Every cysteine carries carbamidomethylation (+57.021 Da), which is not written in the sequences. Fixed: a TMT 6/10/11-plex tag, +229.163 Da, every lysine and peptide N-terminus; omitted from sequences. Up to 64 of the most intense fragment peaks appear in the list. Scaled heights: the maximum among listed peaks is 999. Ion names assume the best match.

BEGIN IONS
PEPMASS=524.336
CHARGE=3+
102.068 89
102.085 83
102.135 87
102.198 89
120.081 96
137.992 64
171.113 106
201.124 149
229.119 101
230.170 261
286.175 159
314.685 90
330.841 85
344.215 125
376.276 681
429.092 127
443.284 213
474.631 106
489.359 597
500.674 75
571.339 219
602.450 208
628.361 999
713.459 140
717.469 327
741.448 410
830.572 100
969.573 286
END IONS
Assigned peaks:
| m/z | ion |
|---|---|
| 171.11 | int GI |
| 201.12 | int ID-CO |
| 229.12 | int ID |
| 230.17 | tag ion |
| 344.22 | b1 |
| 376.28 | y1 |
| 443.28 | b2 |
| 489.36 | y2 |
| 571.34 | b3 |
| 602.45 | y3 |
| 628.36 | b4 |
| 717.47 | y4 |
| 741.45 | b5 |
| 969.57 | b7 |
Top candidate: NVQGIIDILK, probability 99%
Elemental formula: C66[13C]8H129N15[15N]2O19 | Matched intensity: 77% | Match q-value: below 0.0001 | From protein: Leucine-rich PPR motif-containing protein, mitochondrial (Lrpprc, Q5SGE0) | Taxon: Rattus norvegicus | Observed mass: 1569.986 Da

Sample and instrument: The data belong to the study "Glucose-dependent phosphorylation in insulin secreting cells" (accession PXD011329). The sample was taken from Rattus norvegicus. Recorded for this sample: strain: INS-1E; material: cell lysate; medium: Krebs-Ringer bicarbonate HEPES buffer; multiplexed conditions: high glucose 16.7 mM and low glucose 2.5 mM at 5, 30 and 60 min. Proteins were digested with trypsin. Tandem mass spectra were obtained on LTQ Orbitrap Elite.